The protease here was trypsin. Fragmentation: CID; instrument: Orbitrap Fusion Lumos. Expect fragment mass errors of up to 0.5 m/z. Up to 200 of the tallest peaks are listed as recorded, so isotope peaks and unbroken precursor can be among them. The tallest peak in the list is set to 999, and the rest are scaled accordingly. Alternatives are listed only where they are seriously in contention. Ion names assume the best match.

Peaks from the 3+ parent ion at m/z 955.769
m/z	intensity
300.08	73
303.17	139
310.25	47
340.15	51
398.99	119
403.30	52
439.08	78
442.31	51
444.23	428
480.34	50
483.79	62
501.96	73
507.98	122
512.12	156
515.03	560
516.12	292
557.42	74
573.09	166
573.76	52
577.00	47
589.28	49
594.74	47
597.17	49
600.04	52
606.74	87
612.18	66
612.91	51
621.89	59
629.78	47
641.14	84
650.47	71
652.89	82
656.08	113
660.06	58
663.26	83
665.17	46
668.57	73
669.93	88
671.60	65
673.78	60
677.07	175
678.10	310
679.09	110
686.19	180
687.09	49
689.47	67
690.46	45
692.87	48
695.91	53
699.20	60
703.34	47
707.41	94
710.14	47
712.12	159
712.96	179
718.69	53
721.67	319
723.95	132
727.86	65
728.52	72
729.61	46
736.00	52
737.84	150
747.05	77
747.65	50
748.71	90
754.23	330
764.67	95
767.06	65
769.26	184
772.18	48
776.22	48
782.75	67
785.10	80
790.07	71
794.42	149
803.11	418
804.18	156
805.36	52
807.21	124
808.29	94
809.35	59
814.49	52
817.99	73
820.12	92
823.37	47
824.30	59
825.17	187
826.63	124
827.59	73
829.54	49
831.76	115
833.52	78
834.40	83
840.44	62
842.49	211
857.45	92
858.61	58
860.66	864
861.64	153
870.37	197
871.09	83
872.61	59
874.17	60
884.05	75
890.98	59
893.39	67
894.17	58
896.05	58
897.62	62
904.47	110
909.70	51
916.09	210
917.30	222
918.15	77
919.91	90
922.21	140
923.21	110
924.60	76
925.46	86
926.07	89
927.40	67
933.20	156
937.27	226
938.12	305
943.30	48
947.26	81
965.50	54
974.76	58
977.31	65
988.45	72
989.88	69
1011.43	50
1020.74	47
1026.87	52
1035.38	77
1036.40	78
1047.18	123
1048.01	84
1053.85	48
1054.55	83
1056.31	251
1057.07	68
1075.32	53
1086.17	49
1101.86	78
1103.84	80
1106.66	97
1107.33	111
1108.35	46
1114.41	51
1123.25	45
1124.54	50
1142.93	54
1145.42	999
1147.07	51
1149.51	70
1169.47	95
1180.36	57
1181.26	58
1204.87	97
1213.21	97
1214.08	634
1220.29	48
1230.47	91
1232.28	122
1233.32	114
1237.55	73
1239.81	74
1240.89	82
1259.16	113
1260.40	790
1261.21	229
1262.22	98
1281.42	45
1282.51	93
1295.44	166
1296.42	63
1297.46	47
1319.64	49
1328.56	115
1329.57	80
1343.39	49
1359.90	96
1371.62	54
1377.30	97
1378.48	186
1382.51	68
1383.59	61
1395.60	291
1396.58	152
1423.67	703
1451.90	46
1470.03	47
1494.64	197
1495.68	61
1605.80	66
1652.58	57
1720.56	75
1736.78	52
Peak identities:
439.08,y3 +YEK
754.23,y6 +TDV
917.30,y7 +Y
1145.42,y9 +PM
1260.40,y10 +D
1423.67,y11 +Y
1494.64,y12 +A
1652.58,y14 +SA
826.63,y14^2+
825.17,b8
1114.41,b11 +SSD
1371.62,b14 +VSA
686.19,b14^2+
721.67,b15^2+ +A
1605.80,b16 +Y
803.11,b16^2+
1720.56,b17 +D
860.66,b17^2+
1056.31,b20^2+ +PMY
1107.33,b21^2+ +T
1214.08,b23^2+ +DV
1295.44,b24^2+ +Y
1359.90,b25^2+ +E
794.42,b16-18^2+
712.12,b7 or y11^2+
918.15,y7 isotope
1261.21,y10 isotope
1495.68,y12 isotope
Best match: ALAHSTMISSDVSAAYDPMYTDVYEK
How sure: confident, 99%
Modified residues: none
Molecular formula: C125H189N29O44S2
Share of listed intensity explained: 33%
Bond coverage: 13 of 25
Order not fixed by the main ion series: A1-I8, S9-D11, S13-A14, P18-M19, D22-V23